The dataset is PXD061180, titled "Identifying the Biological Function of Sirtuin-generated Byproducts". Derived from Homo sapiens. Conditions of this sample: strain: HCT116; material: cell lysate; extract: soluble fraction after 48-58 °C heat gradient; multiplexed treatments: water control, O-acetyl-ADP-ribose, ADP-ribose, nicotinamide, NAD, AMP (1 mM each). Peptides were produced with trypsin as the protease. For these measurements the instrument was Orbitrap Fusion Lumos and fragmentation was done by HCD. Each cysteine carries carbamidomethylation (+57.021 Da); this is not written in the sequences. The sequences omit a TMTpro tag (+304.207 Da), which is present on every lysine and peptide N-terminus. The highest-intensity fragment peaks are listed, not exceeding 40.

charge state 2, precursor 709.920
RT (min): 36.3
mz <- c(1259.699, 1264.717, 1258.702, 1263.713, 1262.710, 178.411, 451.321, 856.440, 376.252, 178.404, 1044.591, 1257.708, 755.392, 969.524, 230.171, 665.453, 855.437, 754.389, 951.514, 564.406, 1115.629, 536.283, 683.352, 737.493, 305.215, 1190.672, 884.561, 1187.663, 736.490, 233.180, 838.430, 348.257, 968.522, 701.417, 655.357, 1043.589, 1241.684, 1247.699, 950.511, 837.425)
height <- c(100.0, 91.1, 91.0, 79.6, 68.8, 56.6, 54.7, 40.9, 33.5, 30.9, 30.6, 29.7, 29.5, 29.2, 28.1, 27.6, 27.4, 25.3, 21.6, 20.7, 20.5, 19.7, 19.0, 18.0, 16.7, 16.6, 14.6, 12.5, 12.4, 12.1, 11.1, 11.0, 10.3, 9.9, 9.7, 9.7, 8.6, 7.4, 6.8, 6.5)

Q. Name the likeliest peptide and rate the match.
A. ACFATIK
Estimated confidence: secure
Other contenders: -

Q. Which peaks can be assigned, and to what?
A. {"y1": 451.321, "b1": 376.252, "y3": 665.453, "b5": 855.437, "b4": 754.389, "y2": 564.406, "b2": 536.283, "b3": 683.352, "intact tag": 305.215, "y4": 736.490, "a1": 348.257, "b6": 968.522, "a3": 655.357, "y6": 1043.589, "b6-18": 950.511, "b5-18": 837.425}

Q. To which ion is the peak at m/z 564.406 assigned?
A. m/z: 564.406 | Ion: y2 | Description: the last 2 residues (IK), charge 1+